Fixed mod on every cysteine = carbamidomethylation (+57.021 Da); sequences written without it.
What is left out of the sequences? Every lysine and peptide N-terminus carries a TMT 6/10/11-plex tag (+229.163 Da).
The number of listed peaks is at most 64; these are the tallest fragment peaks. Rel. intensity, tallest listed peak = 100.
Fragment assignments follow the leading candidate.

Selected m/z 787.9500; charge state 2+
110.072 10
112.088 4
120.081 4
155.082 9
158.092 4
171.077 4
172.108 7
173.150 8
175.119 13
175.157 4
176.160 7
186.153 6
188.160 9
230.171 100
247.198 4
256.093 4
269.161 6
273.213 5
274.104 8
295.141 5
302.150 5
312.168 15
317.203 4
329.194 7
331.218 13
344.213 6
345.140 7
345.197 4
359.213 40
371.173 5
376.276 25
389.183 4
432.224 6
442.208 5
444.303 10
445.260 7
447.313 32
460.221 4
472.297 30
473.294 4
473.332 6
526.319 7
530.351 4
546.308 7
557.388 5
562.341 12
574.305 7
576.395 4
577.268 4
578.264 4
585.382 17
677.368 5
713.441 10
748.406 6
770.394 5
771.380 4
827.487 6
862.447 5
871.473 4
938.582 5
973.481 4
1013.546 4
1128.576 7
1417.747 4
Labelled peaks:
376.276,y1 +K
447.313,y2 +A
562.341,y3 +D
677.368,y4 +D
748.406,y5 +A
862.447,y6 +N
359.213,b1 +E
472.297,b2 +L
585.382,b3 +L
713.441,b4 +Q
827.487,b5 +N
1013.546,b7 +AD
1128.576,b8 +D
973.481,y7-NH3
331.218,a1
444.303,a2
557.388,a3
230.171,intact tag
Proposed sequence: ELLQNADDAK
How sure: confident
PTMs: only the fixed ones; Theoretical neutral mass: 1573.8717 Da; Precursor error: +8.7 ppm; Intensity explained: 55%; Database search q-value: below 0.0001; From protein: Sacsin (Sacs, Q9JLC8); Residues: 2550-2559; Order taken from the database: none

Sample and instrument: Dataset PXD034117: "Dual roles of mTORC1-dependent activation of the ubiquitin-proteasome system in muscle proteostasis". The sample was taken from Mus musculus. Peptides were generated by digestion with trypsin. Mass spectrometer: Q Exactive HF.